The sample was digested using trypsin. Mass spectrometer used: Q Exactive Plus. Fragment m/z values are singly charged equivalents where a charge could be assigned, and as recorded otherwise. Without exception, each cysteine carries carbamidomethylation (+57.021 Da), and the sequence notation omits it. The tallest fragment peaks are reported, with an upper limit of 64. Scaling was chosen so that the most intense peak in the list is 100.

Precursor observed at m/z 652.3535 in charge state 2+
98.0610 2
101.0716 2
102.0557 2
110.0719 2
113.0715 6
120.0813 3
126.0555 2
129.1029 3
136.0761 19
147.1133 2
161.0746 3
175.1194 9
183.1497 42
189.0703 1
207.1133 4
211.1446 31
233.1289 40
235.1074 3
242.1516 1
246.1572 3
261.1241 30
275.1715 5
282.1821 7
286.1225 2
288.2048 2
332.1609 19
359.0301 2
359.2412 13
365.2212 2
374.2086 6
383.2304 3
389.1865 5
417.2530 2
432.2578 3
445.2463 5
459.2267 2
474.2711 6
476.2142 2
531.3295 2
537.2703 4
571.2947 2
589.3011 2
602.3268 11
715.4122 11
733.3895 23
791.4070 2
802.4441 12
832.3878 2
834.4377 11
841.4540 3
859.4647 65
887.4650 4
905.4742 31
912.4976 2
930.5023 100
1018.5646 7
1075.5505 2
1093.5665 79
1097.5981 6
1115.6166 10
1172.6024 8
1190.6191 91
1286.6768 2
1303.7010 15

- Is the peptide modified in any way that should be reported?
  Nope.

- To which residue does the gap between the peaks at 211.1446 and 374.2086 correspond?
  Measured gap 163.0640 versus residue mass 163.0633: a match to tyrosine (Y).

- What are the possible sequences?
  IPYAGSLQDLAR
Reliability: 99%

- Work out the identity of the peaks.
  m/z 101.0716: Q immonium
m/z 136.0761: Y immonium
m/z 175.1194: y1
m/z 183.1497: a2
m/z 207.1133: YA-CO internal
m/z 211.1446: b2
m/z 233.1289: PY-CO internal
m/z 235.1074: YA internal
m/z 242.1516: LQ internal
m/z 246.1572: y2
m/z 261.1241: PY internal
m/z 332.1609: PYA internal
m/z 359.2412: y3
m/z 374.2086: b3
m/z 417.2530: a4
m/z 445.2463: b4
m/z 474.2711: y4
m/z 476.2142: PYAGS internal
m/z 571.2947: b6-H2O
m/z 589.3011: b6
m/z 602.3268: y5
m/z 715.4122: y6
m/z 802.4441: y7
m/z 841.4540: y8-H2O
m/z 859.4647: y8
m/z 912.4976: y9-H2O
m/z 930.5023: y9
m/z 1075.5505: y10-H2O
m/z 1093.5665: y10
m/z 1172.6024: y11-H2O
m/z 1190.6191: y11
m/z 1303.7010: precursor

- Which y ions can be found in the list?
  y1, y2, y3, y4, y5, y6, y7, y8, y9, y10 and y11.

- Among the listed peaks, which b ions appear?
  b2, b3, b4 and b6.

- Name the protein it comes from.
  Virulence factor MviM (mviM, A0ABD0BRM2), residues 51 to 62 (not unique: other genes encoding it, 2).

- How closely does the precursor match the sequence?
  The mass error is -0.6 ppm, as the calculated m/z is 652.3539.